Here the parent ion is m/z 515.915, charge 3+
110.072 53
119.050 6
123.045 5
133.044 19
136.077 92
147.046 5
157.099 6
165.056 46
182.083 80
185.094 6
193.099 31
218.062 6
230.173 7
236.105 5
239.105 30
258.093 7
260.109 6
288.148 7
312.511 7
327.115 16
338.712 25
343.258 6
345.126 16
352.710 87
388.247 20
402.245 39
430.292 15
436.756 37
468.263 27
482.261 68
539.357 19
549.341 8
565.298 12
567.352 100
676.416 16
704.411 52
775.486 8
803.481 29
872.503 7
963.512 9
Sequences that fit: {"[TMT6plex]-LSHHVC[Carbamidomethyl]PSC[Carbamidomethyl]GY": "firm"}
Intensity explained: 78%; Observed mass: 1544.723 Da
Marked peaks: 110.072 [imm. H]; 133.044 [imm. C(cam)]; 136.077 [imm. Y]; 157.099 [int(PS-CO)]; 182.083 [y1]; 185.094 [int(PS)]; 218.062 [int(C[Carbamidomethyl]G)]; 230.173 [intact tag]; 239.105 [y2]; 258.093 [int(C[Carbamidomethyl]P)]; 260.109 [int(VC[Carbamidomethyl])]; 327.115 [int(C[Carbamidomethyl]PS-H2O)]; 343.258 [b1]; 345.126 [int(C[Carbamidomethyl]PS)]; 352.710 [b4(2+)]; 402.245 [b5(2+)]; 430.292 [b2]; 482.261 [b6(2+)]; 539.357 [a3]; 549.341 [b3-H2O]; 565.298 [b8-H2O(2+)]; 567.352 [b3]; 676.416 [a4]; 704.411 [b4]; 775.486 [a5]; 803.481 [b5]; 963.512 [b6]

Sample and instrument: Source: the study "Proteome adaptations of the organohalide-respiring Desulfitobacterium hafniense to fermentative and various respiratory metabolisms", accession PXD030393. Sample: Desulfitobacterium hafniense DCB-2. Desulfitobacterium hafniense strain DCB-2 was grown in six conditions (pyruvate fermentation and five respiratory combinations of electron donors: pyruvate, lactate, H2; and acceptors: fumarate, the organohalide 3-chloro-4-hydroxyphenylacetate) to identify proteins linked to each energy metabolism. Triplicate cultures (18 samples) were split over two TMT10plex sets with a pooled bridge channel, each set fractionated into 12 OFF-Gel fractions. Experimental condition: strain: DCB-2; material: cells; extract: OFF-Gel peptide fraction; fraction: 10. The protein sample was treated with trypsin for digestion. Instrument: Orbitrap Fusion Lumos, HCD.